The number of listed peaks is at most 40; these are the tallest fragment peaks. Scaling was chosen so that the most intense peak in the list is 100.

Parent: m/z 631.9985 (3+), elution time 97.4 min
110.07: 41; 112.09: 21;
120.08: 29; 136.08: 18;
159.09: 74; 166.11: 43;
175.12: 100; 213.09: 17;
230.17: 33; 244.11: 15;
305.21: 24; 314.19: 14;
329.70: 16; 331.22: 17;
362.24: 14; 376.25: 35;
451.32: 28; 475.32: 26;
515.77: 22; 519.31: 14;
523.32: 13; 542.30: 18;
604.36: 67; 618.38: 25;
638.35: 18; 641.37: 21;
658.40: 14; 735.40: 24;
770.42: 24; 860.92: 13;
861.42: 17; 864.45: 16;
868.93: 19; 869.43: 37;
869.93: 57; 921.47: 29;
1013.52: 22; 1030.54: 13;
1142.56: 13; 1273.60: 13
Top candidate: (+304.21)-GLEMEGWEVVERR (confidence 99%)
Mods: a TMTpro tag on the N-terminus
Calculated mass: 1892.9739 Da
Matched intensity: 61%
Cleavages seen: 9 of 12
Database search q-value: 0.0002
Protein's organism: Homo sapiens
Neutral mass: 1892.974 Da
Fragment annotation: 175.12 -> y1; 331.22 -> y2; 166.11 -> y2^2; 658.40 -> y5; 329.70 -> y5^2; 1030.54 -> y8; 515.77 -> y8^2; 362.24 -> b1; 475.32 -> b2; 604.36 -> b3; 735.40 -> b4; 864.45 -> b5; 921.47 -> b6; 314.19 -> y2-NH3; 542.30 -> y4-NH3; 641.37 -> y5-NH3; 770.42 -> y6-NH3; 1013.52 -> y8-NH3; 1142.56 -> y9-NH3; 1273.60 -> y10-NH3; 244.11 -> internal GW; 112.09 -> imm(R-NH3); 159.09 -> imm(W); 305.21 -> cleaved tag

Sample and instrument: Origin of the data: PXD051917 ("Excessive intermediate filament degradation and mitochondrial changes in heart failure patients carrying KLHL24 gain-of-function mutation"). The material is from Homo sapiens. Cardiomyocytes were lysed in SDS, reduced, alkylated, digested with trypsin, labelled with TMTpro, pooled and split into 20 high-pH fractions. FFPE heart tissue was digested label-free. Both were run on nanoLC C18 with Orbitrap Exploris 480 DDA. Digestion was done with trypsin. Spectra were recorded on Orbitrap Exploris 480 using HCD fragmentation.